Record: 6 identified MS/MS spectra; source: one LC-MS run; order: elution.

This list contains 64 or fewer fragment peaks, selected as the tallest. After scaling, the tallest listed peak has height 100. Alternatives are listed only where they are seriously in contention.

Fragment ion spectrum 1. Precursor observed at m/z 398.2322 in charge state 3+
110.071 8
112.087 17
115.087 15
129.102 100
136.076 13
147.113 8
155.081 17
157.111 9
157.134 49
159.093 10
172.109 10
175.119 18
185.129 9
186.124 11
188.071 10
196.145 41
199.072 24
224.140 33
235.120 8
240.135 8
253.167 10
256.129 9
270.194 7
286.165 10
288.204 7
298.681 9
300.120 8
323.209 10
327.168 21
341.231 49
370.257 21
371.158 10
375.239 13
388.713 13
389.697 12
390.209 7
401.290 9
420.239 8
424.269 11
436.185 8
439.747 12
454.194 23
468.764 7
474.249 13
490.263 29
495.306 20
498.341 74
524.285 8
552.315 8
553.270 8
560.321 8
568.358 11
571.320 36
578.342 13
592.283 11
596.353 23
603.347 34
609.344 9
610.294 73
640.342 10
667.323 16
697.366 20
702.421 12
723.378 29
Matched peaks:
- y1+, 175.119
- y3+, 375.239
- y4+, 490.263
- y5+, 603.347
- y6+, 702.421
- y7++, 420.239
- y8++, 468.764
- y9-NH3++, 524.285
- b2-NH3+, 240.135
- b4-NH3+, 474.249
- imm H, 110.071
- imm R-NH3, 112.087
Best match: KQPHVIDISR
Reliability: probable, 90%

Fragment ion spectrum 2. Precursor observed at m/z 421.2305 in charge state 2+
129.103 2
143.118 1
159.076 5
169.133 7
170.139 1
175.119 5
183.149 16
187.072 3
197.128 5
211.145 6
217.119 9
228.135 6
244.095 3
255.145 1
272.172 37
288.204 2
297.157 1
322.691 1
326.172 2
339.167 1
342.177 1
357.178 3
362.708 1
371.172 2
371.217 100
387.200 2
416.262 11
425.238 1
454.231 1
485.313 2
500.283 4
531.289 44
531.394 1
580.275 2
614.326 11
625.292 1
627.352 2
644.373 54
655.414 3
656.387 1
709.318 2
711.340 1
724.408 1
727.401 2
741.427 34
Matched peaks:
- y1+, 175.119
- y2+, 272.172
- y3+, 387.200
- y4+, 500.283
- y5+, 614.326
- b3+, 228.135
- b4+, 342.177
- y2-NH3+, 255.145
Best match: GGLNIDPR
Reliability: secure, 99%

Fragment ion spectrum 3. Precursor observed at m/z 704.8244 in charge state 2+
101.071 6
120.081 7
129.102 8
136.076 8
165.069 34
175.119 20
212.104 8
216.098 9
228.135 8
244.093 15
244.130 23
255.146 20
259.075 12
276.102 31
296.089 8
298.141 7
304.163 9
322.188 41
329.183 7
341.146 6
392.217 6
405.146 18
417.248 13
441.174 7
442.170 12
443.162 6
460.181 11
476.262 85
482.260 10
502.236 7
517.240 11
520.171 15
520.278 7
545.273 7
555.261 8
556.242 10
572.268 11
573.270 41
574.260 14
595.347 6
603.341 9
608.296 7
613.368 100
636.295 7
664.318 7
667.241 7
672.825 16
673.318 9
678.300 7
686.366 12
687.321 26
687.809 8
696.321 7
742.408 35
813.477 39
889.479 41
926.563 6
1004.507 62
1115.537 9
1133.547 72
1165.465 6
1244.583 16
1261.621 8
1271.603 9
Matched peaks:
- y1+, 175.119
- y2+, 304.163
- y3+, 417.248
- y5+, 613.368
- y6+, 742.408
- y7+, 889.479
- y8+, 1004.507
- y9+, 1133.547
- b2+, 276.102
- b3+, 405.146
- b4+, 520.171
- b5+, 667.241
- y9-H2O+, 1115.537
- y10-NH3+, 1244.583
- b2-CH4SO+, 212.104
- b2-NH3+, 259.075
- b3-CH4SO+, 341.146
- parent-CH4SO++, 672.825
- imm Q, 101.071
- imm F, 120.081
Best match: M[+15.9949]QEDFEPVLER
Reliability: secure, 99%

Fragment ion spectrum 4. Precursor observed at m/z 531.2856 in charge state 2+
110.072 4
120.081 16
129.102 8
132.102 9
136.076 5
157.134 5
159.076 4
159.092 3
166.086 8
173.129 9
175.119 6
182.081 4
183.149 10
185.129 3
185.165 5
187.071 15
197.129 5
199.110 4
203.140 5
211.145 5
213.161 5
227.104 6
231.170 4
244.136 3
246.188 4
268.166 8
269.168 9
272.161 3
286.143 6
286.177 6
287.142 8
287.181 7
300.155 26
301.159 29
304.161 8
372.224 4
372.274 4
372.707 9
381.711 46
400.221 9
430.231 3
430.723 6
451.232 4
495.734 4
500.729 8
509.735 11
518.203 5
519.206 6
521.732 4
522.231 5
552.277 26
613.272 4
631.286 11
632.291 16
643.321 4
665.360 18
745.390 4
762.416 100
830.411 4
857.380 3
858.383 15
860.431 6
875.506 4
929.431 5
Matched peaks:
- y1+, 175.119
- y2+, 304.161
- y3+, 451.232
- y4+, 552.277
- y5+, 665.360
- y6+, 762.416
- y6++, 381.711
- y7+, 875.506
- b2+, 187.071
- b3+, 300.155
- y6-NH3+, 745.390
- y6-H2O++, 372.707
- a2+, 159.076
- a3+, 272.161
- IP-CO internal, 183.149
- IP internal, 211.145
- imm F, 120.081
Best match: ADIPLTFER
Reliability: secure, 99%

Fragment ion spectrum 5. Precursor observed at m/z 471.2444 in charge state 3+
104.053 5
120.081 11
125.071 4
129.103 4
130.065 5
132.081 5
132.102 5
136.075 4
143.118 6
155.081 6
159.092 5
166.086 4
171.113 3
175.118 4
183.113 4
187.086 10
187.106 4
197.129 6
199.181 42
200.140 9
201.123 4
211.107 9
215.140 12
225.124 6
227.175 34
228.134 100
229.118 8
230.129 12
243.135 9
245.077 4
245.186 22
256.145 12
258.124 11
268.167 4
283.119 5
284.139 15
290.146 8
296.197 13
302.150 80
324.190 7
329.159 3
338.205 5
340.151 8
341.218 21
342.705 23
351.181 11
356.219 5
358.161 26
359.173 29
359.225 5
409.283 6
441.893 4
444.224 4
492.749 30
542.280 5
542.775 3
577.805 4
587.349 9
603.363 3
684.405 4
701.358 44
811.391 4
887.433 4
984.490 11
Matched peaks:
- y1+, 175.118
- y2+, 290.146
- y6+, 701.358
- y6++, 351.181
- y7+, 887.433
- y7++, 444.224
- y8+, 984.490
- y8++, 492.749
- y9++, 542.280
- y10++, 577.805
- b2+, 258.124
- b3+, 329.159
- a2+, 230.129
- imm W, 159.092
Best match: AWAVPWPAKDDR
Reliability: secure, 99%

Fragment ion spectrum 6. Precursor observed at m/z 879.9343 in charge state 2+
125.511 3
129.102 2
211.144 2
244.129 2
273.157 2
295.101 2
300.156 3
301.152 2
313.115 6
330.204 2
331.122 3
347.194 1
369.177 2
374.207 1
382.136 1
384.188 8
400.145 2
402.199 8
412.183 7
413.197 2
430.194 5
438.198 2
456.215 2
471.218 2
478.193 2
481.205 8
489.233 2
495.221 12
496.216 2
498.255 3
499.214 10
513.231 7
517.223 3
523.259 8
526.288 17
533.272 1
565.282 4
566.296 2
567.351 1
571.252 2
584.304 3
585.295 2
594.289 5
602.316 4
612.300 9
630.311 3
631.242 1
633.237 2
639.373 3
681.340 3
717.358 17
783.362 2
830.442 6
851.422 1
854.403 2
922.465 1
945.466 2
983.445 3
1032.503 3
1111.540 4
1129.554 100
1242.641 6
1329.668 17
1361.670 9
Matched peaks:
- y3+, 347.194
- y4+, 533.272
- y6+, 717.358
- y7+, 830.442
- y8+, 945.466
- y9+, 1032.503
- y10+, 1129.554
- y10++, 565.282
- y11+, 1242.641
- y12+, 1329.668
- b4+, 331.122
- b5+, 430.194
- b6+, 517.223
- b7+, 630.311
- y1-H2O+, 129.102
- y10-H2O+, 1111.540
- b4-H2O+, 313.115
- b5-H2O+, 412.183
- b6-H2O+, 499.214
- b7-H2O+, 612.300
- a5+, 402.199
- a6+, 489.233
- a7+, 602.316
- IP internal, 211.144
- SGV internal, 244.129
- GSGV internal, 301.152
- PSWAE internal, 571.252
Best match: EGSGVSIPSDLPSWAEK
Reliability: secure, 99%

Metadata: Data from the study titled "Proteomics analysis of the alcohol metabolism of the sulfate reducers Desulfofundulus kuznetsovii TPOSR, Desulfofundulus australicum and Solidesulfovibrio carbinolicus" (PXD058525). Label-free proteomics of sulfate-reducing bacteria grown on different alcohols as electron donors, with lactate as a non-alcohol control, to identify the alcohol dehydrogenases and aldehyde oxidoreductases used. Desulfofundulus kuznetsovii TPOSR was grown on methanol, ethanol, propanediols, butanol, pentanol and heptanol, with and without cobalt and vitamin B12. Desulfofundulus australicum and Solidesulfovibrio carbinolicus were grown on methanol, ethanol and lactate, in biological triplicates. The sample: organism: Desulfofundulus kuznetsovii; strain: TPOSR; material: cells; genotype: wild type; treatment: electron donor: lactate (control); dose: 20 mM; time: mid-exponential phase; setting: 55 °C. The digesting enzyme was trypsin. Instrument: Orbitrap Exploris 480; fragmentation: HCD.